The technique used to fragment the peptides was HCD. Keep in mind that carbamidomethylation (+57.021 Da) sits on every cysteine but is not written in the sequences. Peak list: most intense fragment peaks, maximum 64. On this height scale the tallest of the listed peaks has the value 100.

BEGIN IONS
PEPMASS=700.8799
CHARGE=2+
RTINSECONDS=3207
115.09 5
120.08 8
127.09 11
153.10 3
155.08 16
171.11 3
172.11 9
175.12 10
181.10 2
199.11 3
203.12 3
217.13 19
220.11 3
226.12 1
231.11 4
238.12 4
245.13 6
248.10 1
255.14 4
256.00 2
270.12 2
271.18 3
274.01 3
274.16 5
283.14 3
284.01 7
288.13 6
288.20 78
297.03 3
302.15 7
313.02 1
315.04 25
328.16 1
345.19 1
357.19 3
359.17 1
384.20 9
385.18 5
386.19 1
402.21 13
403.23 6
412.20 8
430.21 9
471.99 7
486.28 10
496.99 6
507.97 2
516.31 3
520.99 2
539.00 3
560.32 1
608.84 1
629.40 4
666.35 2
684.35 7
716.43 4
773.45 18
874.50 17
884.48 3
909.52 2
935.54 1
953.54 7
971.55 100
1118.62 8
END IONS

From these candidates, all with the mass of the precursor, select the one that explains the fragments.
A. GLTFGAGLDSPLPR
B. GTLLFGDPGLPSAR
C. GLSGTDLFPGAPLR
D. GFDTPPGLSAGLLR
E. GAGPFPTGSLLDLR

Answer: E

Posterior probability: 99%
What each peak is:
imm F	120.08
int. GP-CO	127.09
int. GP	155.08
int. PT-CO	171.11
y1+	175.12
int. PT-H2O	181.10
int. PT	199.11
int. PF-CO	217.13
int. AGP	226.12
int. PF	245.13
a4+	255.14
y2-NH3+	271.18
b4+	283.14
y2+	288.20
int. GPF	302.15
a5+	402.21
y3+	403.23
b5-H2O+	412.20
b5+	430.21
y9++	486.28
y4+	516.31
y5+	629.40
y6+	716.43
y7+	773.45
y8+	874.50
y9-H2O+	953.54
y9+	971.55
y10+	1118.62